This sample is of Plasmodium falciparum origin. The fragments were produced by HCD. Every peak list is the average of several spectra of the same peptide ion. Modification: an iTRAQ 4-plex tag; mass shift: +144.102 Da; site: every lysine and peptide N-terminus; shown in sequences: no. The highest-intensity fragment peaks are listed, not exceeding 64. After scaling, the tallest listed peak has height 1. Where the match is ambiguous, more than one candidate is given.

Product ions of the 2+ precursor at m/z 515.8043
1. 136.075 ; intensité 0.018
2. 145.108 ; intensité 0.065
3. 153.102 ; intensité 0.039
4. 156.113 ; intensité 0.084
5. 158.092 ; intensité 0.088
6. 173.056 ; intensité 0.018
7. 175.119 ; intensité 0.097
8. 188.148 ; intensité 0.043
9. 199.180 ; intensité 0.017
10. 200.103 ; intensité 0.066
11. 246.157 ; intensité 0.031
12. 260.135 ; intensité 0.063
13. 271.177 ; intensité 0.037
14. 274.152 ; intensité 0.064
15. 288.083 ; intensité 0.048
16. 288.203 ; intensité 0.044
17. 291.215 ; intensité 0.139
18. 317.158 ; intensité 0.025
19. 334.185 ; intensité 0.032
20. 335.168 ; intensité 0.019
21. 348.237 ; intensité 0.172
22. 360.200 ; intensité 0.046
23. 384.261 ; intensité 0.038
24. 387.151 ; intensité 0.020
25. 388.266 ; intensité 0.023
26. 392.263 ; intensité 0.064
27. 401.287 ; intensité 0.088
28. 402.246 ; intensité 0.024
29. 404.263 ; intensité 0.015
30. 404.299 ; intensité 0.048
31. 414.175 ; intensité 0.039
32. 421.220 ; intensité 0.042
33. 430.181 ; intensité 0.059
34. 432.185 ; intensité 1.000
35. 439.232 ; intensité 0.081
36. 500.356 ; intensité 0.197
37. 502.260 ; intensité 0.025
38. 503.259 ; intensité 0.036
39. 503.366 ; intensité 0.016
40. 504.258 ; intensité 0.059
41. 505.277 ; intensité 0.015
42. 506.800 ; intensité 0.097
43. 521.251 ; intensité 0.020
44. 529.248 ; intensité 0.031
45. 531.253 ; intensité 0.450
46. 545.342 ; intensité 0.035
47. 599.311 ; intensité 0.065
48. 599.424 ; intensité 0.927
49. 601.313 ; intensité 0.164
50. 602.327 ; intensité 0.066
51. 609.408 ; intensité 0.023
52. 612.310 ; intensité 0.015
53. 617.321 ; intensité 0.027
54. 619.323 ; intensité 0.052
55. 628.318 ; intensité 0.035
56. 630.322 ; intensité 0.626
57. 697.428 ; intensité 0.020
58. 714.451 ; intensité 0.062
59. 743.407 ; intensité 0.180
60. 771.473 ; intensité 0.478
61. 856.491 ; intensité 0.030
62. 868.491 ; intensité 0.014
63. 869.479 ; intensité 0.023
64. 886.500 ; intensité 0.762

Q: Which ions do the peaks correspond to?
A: 145.108 is tag ion, 158.092 is y1-NH3, 173.056 is int. GD, 175.119 is y1, 260.135 is b1, 271.177 is y2-NH3, 288.203 is y2, 317.158 is b2, 384.261 is y3-NH3, 401.287 is y3, 414.175 is b3-H2O, 432.185 is b3, 500.356 is y4, 503.259 is a4, 506.800 is precursor-H2O²⁺, 531.253 is b4, 599.424 is y5, 602.327 is a5, 612.310 is b5-H2O, 630.322 is b5, 697.428 is y6-NH3, 714.451 is y6, 743.407 is b6, 771.473 is y7, 856.491 is b7

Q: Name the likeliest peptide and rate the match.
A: DGDVVILR, confident

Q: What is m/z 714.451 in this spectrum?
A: m/z 714.451, ion y6, the last 6 residues (DVVILR), charge 1+.

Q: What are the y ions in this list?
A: y1, y2, y3, y4, y5, y6 and y7.

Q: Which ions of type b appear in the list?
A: b1, b2, b3, b4, b5, b6 and b7.